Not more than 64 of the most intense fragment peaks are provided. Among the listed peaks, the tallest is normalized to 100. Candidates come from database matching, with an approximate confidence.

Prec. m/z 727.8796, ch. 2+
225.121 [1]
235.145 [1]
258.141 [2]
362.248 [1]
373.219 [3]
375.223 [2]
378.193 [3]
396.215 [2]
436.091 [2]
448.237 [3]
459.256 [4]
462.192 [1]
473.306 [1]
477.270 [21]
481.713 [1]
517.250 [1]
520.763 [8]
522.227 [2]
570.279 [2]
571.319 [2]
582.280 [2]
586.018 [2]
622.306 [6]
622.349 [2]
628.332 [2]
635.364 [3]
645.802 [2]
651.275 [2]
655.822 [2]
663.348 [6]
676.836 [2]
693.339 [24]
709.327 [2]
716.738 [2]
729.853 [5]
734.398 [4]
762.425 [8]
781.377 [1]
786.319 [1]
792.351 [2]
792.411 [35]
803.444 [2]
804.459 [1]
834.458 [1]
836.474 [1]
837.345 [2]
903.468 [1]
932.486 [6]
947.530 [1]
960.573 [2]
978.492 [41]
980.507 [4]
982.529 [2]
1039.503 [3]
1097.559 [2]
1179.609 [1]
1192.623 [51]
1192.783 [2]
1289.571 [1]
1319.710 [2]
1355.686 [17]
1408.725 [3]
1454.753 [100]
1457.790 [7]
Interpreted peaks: 235.145 a2, 258.141 y2-H2O, 448.237 y4, 459.256 b3-H2O, 477.270 b3, 622.306 y6, 663.348 b4, 693.339 y7, 762.425 b5, 792.411 y8, 903.468 b7-NH3, 978.492 y9, 1179.609 b10, 1192.623 y10, 1355.686 y11, 1454.753 precursor
Plausible peptides:
* VYK[hydroxyisobutyryl]WVASSTAEK: very likely
Modified residues: hydroxyisobutyrylation on K3 | Mass error: -0.4 ppm | Intensity explained: 75% | Protein match: Exocyst complex component 1 (Exoc1, Q8R3S6) | Protein positions: 97-108 | Species: Mus musculus

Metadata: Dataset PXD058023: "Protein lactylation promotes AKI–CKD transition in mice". Organism: Mus musculus. Experimental condition: material: kidney. Proteolysis: trypsin. Recorded on timsTOF Pro. Where isotope peaks gave a fragment's charge, it was converted to its singly charged m/z.